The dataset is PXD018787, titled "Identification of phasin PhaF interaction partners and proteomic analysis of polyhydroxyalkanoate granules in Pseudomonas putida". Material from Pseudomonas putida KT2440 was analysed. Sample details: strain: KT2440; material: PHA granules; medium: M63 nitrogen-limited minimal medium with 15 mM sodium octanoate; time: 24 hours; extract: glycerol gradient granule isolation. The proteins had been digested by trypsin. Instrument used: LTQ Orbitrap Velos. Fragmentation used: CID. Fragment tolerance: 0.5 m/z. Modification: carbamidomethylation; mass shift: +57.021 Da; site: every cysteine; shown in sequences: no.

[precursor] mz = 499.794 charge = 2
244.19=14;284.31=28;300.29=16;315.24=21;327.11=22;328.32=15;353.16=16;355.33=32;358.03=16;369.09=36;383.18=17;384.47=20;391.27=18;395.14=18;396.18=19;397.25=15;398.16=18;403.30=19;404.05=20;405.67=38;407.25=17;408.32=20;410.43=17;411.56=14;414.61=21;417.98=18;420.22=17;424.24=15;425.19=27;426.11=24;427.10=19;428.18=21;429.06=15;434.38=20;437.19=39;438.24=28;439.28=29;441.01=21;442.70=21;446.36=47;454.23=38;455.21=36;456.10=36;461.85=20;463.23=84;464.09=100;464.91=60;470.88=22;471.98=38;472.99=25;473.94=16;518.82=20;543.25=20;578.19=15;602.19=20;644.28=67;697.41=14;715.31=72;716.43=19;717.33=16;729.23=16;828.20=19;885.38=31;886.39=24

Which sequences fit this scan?
IGIATLDAPK
Probability: 0.99

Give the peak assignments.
[(715.31, "y7"), (644.28, "y6"), (456.10, "b5"), (355.33, "b4"), (885.38, "y9"), (284.31, "b3"), (327.11, "a4"), (315.24, "y3"), (543.25, "y5"), (716.43, "y7 M+1"), (244.19, "y2")]

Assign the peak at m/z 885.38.
At m/z 885.38 the ion is y9, which denotes the last 9 residues (GIATLDAPK), charge 1+.